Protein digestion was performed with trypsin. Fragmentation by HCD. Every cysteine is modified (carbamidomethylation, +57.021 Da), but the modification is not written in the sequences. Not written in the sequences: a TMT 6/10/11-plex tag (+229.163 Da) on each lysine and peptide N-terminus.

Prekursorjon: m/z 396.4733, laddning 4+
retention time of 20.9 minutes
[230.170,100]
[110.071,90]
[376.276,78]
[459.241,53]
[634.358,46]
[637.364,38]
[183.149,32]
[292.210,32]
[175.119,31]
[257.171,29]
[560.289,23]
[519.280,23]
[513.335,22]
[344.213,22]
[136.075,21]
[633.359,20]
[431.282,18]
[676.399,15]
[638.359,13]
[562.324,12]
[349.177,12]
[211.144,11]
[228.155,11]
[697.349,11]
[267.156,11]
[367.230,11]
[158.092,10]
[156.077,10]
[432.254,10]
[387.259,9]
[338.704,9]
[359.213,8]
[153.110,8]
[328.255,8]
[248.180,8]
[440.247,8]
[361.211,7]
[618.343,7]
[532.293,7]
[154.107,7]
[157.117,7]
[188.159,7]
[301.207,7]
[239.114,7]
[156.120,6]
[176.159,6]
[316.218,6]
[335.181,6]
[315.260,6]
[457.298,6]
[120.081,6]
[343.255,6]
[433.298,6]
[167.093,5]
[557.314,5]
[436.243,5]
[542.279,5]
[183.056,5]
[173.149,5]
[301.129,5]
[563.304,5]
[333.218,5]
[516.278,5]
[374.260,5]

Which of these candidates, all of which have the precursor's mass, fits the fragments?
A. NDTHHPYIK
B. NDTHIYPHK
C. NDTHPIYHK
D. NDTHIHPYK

Answer: C

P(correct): 0.99
Fragment annotation:
110.07 imm. H
136.08 imm. Y
230.17 tag ion
257.17 y2²⁺
316.22 a1
338.70 y3²⁺
344.21 b1
349.18 b4²⁺
376.28 y1
459.24 b2
513.34 y2
532.29 a3
542.28 b3-H2O
560.29 b3
676.40 y3
697.35 b4